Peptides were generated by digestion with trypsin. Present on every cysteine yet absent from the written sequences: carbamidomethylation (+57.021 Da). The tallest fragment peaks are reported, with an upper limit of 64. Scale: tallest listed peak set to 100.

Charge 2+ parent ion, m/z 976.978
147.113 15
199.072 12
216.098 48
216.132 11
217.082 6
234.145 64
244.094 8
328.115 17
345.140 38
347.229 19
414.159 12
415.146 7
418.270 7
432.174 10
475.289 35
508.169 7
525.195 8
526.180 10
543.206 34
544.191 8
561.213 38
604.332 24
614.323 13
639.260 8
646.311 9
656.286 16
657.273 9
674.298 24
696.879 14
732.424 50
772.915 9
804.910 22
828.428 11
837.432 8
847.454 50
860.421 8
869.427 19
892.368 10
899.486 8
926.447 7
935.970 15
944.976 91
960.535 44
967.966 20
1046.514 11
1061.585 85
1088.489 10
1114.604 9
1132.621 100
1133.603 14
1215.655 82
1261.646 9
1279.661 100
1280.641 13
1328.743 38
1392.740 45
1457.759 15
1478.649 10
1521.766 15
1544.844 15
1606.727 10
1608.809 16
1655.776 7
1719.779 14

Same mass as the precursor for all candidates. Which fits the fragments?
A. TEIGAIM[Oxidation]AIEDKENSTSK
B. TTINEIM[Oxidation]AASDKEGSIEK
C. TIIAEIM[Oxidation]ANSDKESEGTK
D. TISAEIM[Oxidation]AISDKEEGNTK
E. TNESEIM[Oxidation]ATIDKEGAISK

(E)

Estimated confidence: near certain
Fragment ions: 147.113 [y1] | 199.072 [b2-NH3] | 216.098 [b2] | 216.132 [y2-H2O] | 217.082 [ES internal] | 234.145 [y2] | 244.094 [NE internal] | 328.115 [b3-NH3] | 345.140 [b3] | 347.229 [y3] | 414.159 [b4-H2O] | 415.146 [b4-NH3] | 418.270 [y4] | 432.174 [b4] | 475.289 [y5] | 543.206 [b5-H2O] | 544.191 [b5-NH3] | 561.213 [b5] | 604.332 [y6] | 656.286 [b6-H2O] | 657.273 [b6-NH3] | 674.298 [b6] | 696.879 [y13 2+] | 732.424 [y7] | 772.915 [y15-CH4SO 2+] | 804.910 [y15 2+] | 837.432 [y16-CH4SO 2+] | 847.454 [y8] | 860.421 [b16 2+] | 869.427 [y16 2+] | 892.368 [b8] | 926.447 [y17 2+] | 944.976 [precursor-CH4SO 2+] | 960.535 [y9] | 967.966 [precursor-H2O 2+] | 1061.585 [y10] | 1088.489 [b10-H2O] | 1114.604 [y11-H2O] | 1132.621 [y11] | 1215.655 [y12-CH4SO] | 1261.646 [y12-H2O] | 1279.661 [y12] | 1328.743 [y13-CH4SO] | 1392.740 [y13] | 1478.649 [b13] | 1521.766 [y14] | 1606.727 [b15] | 1608.809 [y15] | 1719.779 [b16]